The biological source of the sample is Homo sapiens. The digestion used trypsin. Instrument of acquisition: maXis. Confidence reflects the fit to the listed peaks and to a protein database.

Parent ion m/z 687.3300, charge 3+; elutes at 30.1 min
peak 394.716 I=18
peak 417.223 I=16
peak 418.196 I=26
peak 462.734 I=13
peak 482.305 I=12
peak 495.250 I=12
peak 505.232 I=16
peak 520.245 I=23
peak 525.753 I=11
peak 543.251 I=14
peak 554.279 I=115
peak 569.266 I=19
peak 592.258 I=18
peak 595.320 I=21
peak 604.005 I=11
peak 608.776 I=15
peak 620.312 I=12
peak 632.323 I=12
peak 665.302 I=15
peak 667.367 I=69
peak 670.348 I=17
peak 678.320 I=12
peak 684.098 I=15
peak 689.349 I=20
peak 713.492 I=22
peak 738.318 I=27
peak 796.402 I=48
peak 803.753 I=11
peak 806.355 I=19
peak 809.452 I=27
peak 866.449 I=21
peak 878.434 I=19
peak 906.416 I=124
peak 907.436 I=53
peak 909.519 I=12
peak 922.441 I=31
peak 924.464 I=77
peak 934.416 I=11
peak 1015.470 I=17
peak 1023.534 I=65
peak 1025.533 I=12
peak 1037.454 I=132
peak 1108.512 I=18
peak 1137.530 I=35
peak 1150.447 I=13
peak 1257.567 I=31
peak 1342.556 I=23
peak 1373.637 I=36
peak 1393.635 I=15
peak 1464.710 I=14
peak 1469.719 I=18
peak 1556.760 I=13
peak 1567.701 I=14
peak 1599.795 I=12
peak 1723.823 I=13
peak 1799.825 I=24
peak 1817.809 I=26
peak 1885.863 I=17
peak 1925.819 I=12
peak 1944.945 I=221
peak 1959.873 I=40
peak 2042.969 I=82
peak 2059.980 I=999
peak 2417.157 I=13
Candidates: {"DGFRDFPAMVQELHQGGR": 0.99}
PTMs: none
Formula: C89H134N28O27S
Monoisotopic mass: 2058.9694 Da
Error: -0.6 ppm
Share of listed intensity explained: 72%
Backbone bonds with an ion: 12 of 17
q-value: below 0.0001
Protein: Lysosomal alpha-glucosidase (GAA, P10253)
Species: Homo sapiens
Order not shown by the fragments: G2-D5, Q15-G17
Peak identities: 417.223 = y4+, 418.196 = b7++, 462.734 = y8++, 554.279 = y5+, 569.266 = y10-NH3++, 667.367 = y6+, 738.318 = b6+, 796.402 = y7+, 906.416 = b8+, 907.436 = y8-NH3+, 924.464 = y8+, 934.416 = b17-H2O++, 1023.534 = y9+, 1037.454 = b9+, 1137.530 = y10-NH3+, 1393.635 = b12+, 1469.719 = y13+, 1567.701 = y14-NH3+, 1723.823 = y15-NH3+, 1885.863 = b17+, 1944.945 = y17+, 2059.980 = p+